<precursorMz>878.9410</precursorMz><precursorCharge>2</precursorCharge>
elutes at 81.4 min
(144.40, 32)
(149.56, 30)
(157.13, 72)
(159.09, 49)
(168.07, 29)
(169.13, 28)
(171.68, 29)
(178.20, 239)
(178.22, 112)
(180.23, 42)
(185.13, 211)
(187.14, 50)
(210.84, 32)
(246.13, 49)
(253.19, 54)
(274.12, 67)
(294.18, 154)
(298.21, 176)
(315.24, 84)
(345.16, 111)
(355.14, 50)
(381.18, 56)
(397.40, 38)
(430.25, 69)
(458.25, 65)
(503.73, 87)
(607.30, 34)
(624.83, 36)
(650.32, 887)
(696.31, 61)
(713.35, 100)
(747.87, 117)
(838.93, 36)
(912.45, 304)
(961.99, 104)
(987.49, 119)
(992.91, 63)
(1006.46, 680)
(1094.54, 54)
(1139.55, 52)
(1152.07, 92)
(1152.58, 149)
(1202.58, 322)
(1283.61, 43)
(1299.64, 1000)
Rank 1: LALC(cam)PPVPASC(cam)SEVTR
Estimated confidence: 0.90
Competing matches: n/a
PTMs: carbamidomethylation on C4 and carbamidomethylation on C11; Formula: C74H125N21O24S2; Theoretical neutral mass: 1755.8648 Da; Share of listed intensity explained: 64%; Bonds covered: 5 of 15; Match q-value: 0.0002; Source protein: Insulin-like growth factor-binding protein 1 (IGFBP1, A0A1D5QTL3); Protein positions: 60-75; Residues whose order the peaks leave open: L1-A2, P6-V7, P8-R16
Annotation:
(144.40, 32) "?"
(149.56, 30) "?"
(157.13, 72) "a2+"
(159.09, 49) "?"
(168.07, 29) "?"
(169.13, 28) "?"
(171.68, 29) "?"
(178.20, 239) "?"
(178.22, 112) "?"
(180.23, 42) "?"
(185.13, 211) "b2+"
(187.14, 50) "?"
(210.84, 32) "?"
(246.13, 49) "internal-LC(cam)-CO"
(253.19, 54) "?"
(274.12, 67) "internal-LC(cam)"
(294.18, 154) "internal-PPV"
(298.21, 176) "b3+"
(315.24, 84) "?"
(345.16, 111) "internal-ALC(cam)"
(355.14, 50) "internal-C(cam)PP"
(381.18, 56) "?"
(397.40, 38) "?"
(430.25, 69) "a4+"
(458.25, 65) "b4+"
(503.73, 87) "y9++"
(607.30, 34) "?"
(624.83, 36) "?"
(650.32, 887) "y12++"
(696.31, 61) "?"
(713.35, 100) "?"
(747.87, 117) "?"
(838.93, 36) "?"
(912.45, 304) "?"
(961.99, 104) "?"
(987.49, 119) "?"
(992.91, 63) "?"
(1006.46, 680) "y9+"
(1094.54, 54) "?"
(1139.55, 52) "?"
(1152.07, 92) "?"
(1152.58, 149) "?"
(1202.58, 322) "y11+"
(1283.61, 43) "?"
(1299.64, 1000) "y12+"

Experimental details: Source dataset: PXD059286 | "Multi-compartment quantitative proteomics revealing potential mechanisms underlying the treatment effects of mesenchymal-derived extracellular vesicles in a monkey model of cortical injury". Species sampled: Macaca mulatta. Sample details: material: depleted plasma; health: cortical injury of primary motor cortex; time: 14 days after injury (before second infusion). Cleavage enzyme: trypsin. Measured on Orbitrap Fusion Lumos (HCD).